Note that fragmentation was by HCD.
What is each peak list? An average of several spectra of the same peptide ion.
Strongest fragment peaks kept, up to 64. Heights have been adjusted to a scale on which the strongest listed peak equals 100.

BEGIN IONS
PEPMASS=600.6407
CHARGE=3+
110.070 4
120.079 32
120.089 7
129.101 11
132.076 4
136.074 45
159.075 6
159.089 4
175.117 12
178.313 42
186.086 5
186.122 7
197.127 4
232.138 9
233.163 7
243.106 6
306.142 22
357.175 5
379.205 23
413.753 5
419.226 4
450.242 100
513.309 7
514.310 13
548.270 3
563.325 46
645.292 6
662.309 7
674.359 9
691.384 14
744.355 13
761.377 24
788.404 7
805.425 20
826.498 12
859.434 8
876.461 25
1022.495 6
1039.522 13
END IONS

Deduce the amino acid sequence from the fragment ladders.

From precursor m/z 600.6407 and charge 3+, the neutral mass comes to 1798.900 Da.

The y ladder begins at 19.018 (water plus a proton) and is read from the C-terminus:
y1 175.117: +156.099 = R
y2 232.138: +57.021 = G
y3 379.205: +147.067 = F
y4 450.242: +71.037 = A
y5 563.325: +113.083 = L/I
y6 691.384: +128.059 = Q
y7 805.425: +114.041 = N
y8 876.461: +71.036 = A
y9 1039.522: +163.061 = Y
Taking the last y ion from MH+ leaves 760.39 = a stretch that the mass alone does not identify

The b-ion series, read from the N-terminus, with a start of 1.007 (one proton):
b2 159.075: +158.068 = maybe A + S, or G + T; order not shown
b3 306.142: +147.067 = F
b4 419.226: +113.084 = L/I
b5 548.270: +129.044 = E
b6 662.309: +114.039 = N
b7 761.377: +99.068 = V

These steps get as far as [158.068 Da]FLENVYANQLAFGR, leaving the gaps open. L is written for L/I.

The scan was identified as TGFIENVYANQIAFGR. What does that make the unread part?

TG weighs 158.069, for the gap of 158.068.
The peptide's calculated mass is 1798.900 Da.

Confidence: 0.99
Annotation:
120.079	Imm-F
136.074	Imm-Y
159.075	b2
175.117	y1
186.086	internal AN
232.138	y2
243.106	internal NQ
306.142	b3
357.175	internal IEN
379.205	y3
419.226	b4
450.242	y4
548.270	b5
563.325	y5
662.309	b6
674.359	y6-NH3
691.384	y6
744.355	b7-NH3
761.377	b7
788.404	y7-NH3
805.425	y7
859.434	y8-NH3
876.461	y8
1022.495	y9-NH3
1039.522	y9